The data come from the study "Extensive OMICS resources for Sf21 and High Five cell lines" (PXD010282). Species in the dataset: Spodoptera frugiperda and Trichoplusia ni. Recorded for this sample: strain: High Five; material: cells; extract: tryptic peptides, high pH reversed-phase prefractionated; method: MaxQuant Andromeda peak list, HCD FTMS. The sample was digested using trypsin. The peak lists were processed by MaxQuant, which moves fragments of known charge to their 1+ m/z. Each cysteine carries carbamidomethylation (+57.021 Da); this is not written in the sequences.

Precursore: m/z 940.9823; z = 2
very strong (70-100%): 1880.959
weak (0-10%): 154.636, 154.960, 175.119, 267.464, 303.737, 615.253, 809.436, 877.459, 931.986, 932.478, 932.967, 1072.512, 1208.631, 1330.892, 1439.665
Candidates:
1. LLETTDRQDAAQHNLR (prob. 0.60)
Observed mass: 1879.950 Da
Labelled peaks:
175.119 → y1+
809.436 → y7+
931.986 → precursor-H2O++
932.478 → precursor-NH3++
1072.512 → b9+
1208.631 → y10+
1880.959 → precursor+